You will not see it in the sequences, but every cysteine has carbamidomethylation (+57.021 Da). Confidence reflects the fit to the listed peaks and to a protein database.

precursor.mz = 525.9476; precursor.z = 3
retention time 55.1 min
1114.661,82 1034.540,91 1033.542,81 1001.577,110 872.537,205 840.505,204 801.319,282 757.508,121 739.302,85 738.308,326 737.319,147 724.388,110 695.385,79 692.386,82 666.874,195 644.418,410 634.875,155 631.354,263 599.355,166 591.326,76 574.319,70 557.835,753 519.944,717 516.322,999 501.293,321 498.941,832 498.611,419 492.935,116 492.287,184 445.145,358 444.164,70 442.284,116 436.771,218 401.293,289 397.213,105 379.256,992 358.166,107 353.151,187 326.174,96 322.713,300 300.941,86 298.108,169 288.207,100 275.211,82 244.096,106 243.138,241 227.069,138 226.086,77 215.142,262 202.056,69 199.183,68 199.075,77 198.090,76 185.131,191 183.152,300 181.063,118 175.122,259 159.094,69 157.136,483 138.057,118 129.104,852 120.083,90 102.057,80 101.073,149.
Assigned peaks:
175.122  y1+
288.207  y2+
401.293  y3+
516.322  y4+
644.418  y5+
322.713  y5++
757.508  y6+
379.256  y6++
872.537  y7+
436.771  y7++
1001.577  y8+
501.293  y8++
1114.661  y9+
557.835  y9++
631.354  y10++
666.874  y11++
724.388  y12++
244.096  b2+
492.287  y8-H2O++
599.355  y10-CH4SO++
634.875  y11-CH4SO++
692.386  y12-CH4SO++
226.086  b2-H2O+
227.069  b2-NH3+
298.108  b3-NH3+
444.164  b4-H2O+
445.145  b4-NH3+
801.319  b7-H2O+
101.073  a1+
519.944  p-H2O+++
215.142  LE-CO internal
243.138  LE internal
358.166  LED internal
102.057  immonium E
Putative peptide: QDAM(+15.99)LEDLKDLLR
ID confidence: 99%
Modifications: oxidation on M4
Formula: C66H114N18O24S
Monoisotopic mass: 1574.7974 Da
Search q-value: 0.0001

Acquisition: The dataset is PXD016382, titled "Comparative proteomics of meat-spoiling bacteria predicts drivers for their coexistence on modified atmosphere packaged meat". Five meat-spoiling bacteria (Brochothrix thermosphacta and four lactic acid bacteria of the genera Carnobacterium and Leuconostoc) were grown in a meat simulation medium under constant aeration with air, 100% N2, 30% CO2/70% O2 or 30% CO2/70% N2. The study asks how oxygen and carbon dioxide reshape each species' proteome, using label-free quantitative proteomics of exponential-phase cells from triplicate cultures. Sample conditions: material: bacterial cells; medium: meat simulation medium; time: exponential growth phase. Digestion enzyme: trypsin. Acquisition details: instrument Q Exactive HF-X, fragmentation HCD.